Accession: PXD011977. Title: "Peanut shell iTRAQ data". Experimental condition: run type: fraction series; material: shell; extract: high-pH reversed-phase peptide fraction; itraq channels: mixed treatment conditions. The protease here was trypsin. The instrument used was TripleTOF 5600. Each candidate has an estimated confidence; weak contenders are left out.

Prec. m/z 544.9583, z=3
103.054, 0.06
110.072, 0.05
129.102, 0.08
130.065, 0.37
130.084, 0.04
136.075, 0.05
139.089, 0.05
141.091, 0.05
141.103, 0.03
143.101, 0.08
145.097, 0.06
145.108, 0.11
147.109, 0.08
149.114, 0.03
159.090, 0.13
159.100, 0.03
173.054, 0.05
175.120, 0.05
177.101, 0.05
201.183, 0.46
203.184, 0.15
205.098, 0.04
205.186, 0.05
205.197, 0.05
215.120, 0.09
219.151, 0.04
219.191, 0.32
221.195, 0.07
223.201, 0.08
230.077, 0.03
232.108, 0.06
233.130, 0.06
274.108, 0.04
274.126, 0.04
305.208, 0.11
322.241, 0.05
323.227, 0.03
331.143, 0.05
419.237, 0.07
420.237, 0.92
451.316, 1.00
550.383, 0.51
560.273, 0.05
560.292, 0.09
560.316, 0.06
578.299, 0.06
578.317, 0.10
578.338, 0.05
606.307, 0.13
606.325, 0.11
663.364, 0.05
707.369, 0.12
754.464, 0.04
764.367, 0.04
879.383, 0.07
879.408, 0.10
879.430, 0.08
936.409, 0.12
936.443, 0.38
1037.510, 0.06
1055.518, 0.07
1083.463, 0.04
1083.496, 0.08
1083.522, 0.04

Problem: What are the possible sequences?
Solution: [+304.2054]-DWTGDGFVK[+304.2054], confident

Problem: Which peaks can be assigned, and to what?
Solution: 451.316 (y(1)) | 550.383 (y(2)) | 754.464 (y(4)) | 420.237 (b(1)) | 606.325 (b(2)) | 707.369 (b(3)) | 764.367 (b(4)) | 879.408 (b(5)) | 936.443 (b(6)) | 1083.496 (b(7)) | 578.317 (a(2)) | 173.054 (int. GD) | 177.101 (int. GF-CO) | 205.098 (int. GF) | 230.077 (int. GDG) | 159.090 (Imm-W) | 305.208 (tag ion)

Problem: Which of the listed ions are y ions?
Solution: y1, y2 and y4.

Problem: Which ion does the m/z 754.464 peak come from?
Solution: Peak at m/z 754.464, assigned y(4): the last 4 residues (GFVK), charge 1+.

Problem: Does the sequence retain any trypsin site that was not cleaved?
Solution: Zero.

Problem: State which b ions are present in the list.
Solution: b1, b2, b3, b4, b5, b6 and b7.